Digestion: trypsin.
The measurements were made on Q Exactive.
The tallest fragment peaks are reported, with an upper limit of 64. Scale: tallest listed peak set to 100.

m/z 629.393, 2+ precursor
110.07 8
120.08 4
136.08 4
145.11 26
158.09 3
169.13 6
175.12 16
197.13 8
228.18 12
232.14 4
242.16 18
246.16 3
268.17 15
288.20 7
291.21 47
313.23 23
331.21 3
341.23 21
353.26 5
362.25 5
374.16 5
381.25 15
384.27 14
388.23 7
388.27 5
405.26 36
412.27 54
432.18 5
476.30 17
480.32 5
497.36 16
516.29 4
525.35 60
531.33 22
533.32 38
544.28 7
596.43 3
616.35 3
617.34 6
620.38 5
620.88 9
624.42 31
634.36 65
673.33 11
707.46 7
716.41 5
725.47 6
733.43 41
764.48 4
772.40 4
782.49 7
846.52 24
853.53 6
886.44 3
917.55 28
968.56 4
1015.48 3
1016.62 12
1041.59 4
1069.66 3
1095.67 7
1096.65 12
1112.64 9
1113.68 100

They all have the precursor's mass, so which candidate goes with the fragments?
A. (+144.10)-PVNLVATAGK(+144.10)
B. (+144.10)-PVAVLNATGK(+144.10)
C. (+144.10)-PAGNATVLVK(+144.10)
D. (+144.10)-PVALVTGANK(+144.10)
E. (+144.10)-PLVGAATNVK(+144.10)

Answer: D
The matched b and y ions number 5 for A, 9 for B, 3 for C, 17 for D and 3 for E.

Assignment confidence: 99%
Labelled peaks: y1 at 291.21, y2 at 405.26, y3 at 476.30, y4 at 533.32, y5 at 634.36, y6 at 733.43, y7 at 846.52, y8 at 917.55, y9 at 1016.62, b1 at 242.16, b2 at 341.23, b3 at 412.27, b4 at 525.35, b5 at 624.42, b6 at 725.47, b7 at 782.49, b8 at 853.53, y2-NH3 at 388.23, y4-NH3 at 516.29, y5-H2O at 616.35, y5-NH3 at 617.34, y6-NH3 at 716.41, b6-H2O at 707.46, b7-H2O at 764.48, a2 at 313.23, a3 at 384.27, a4 at 497.36, a5 at 596.43, parent-H2O++ at 620.38, parent-NH3++ at 620.88, intact tag at 145.11